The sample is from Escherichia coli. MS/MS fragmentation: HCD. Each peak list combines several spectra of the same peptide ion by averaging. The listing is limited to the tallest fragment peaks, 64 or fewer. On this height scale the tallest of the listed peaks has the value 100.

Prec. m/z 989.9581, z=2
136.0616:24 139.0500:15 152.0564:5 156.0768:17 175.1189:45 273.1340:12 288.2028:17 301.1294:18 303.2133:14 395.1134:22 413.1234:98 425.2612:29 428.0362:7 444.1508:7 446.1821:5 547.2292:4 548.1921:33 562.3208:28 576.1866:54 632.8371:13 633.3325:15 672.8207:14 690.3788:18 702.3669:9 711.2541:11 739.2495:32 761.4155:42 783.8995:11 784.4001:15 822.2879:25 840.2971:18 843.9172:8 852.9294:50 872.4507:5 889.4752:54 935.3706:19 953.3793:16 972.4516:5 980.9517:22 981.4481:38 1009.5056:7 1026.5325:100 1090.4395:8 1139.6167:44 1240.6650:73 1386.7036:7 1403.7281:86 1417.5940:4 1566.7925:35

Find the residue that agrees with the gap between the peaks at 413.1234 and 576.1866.
The gap amounts to 163.0632; the matching residue is tyrosine (Y) at residue mass 163.0633.

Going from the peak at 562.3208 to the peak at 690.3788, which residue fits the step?
gap=128.0580; residue=glutamine (Q); residue mass=128.0586

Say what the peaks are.
175.1189 is y1, 273.1340 is HY-CO internal, 288.2028 is y2, 301.1294 is HY internal, 395.1134 is b3-H2O, 413.1234 is b3, 425.2612 is y3, 548.1921 is a4, 562.3208 is y4, 576.1866 is b4, 690.3788 is y5, 702.3669 is y11++, 711.2541 is a5, 739.2495 is b5, 761.4155 is y6, 783.8995 is y12++, 784.4001 is y12++ isotope, 822.2879 is b6-H2O, 840.2971 is b6, 843.9172 is y13-NH3++, 872.4507 is y7-NH3, 889.4752 is y7, 935.3706 is b7-H2O, 953.3793 is b7, 980.9517 is parent-H2O++, 981.4481 is parent-NH3++, 1009.5056 is y8-NH3, 1026.5325 is y8, 1090.4395 is b8, 1139.6167 is y9, 1240.6650 is y10, 1386.7036 is y11-NH3, 1403.7281 is y11, 1417.5940 is b11, 1566.7925 is y12

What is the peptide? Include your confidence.
C(cam)DHYYTLHQAQHHLR, very high

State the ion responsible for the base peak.
Ion: y8. m/z: 1026.5325. Corresponds to the last 8 residues (HQAQHHLR), charge 1+.

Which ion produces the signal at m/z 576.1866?
The ion b4 accounts for m/z 576.1866: the first 4 residues (CDHY), charge 1+.

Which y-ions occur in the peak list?
y1, y2, y3, y4, y5, y6, y7, y8, y9, y10, y11 and y12.